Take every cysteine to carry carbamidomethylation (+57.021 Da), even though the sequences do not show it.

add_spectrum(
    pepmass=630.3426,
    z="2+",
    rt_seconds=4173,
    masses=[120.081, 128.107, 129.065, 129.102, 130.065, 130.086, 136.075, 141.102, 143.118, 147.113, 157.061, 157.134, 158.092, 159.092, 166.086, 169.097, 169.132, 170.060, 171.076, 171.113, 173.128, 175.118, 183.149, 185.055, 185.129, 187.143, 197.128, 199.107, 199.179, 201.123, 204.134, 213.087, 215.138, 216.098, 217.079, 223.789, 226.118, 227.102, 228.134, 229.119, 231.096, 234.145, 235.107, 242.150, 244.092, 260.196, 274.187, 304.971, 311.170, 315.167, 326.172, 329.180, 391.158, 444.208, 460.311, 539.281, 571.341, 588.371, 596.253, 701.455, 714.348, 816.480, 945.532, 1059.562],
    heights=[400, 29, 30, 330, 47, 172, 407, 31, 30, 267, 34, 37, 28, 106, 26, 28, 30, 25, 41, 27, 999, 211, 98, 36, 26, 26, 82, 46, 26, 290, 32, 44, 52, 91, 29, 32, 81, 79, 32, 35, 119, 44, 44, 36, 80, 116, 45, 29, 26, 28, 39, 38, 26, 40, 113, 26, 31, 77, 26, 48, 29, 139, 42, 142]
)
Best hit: SLNEN(+0.98)LQSILK [very strong, 99%]
Modifications: deamidation on N5; Elemental formula: C54H94N14O20; Monoisotopic mass: 1258.6769 Da; Share of listed intensity explained: 54%; Observed mass: 1258.671 Da; Order not fixed by the main ion series: S1-L2, S8-I9
Fragment assignments:
y1 147.113
y2 260.196
y4 460.311
y5 588.371
y6 701.455
y7 816.480
y8 945.532
y9 1059.562
b2 201.123
b3 315.167
b4 444.208
y1-H2O 129.102
y1-NH3 130.086
y5-NH3 571.341
a2 173.128
internal-QS 216.098
internal-LN 228.134
internal-N(+0.98)L 229.119
internal-LQ 242.150
internal-NE 244.092
internal-LQS-H2O 311.170
internal-LQS 329.180

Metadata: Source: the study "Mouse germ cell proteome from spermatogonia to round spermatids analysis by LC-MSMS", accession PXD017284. Taxon: Mus musculus. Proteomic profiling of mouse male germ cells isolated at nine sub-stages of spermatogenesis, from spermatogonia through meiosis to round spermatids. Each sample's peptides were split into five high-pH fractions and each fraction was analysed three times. Sample conditions: material: male germ cells; fraction: fraction 2. Peptides were generated by digestion with trypsin. Which instrument and fragmentation? Q Exactive HF and HCD.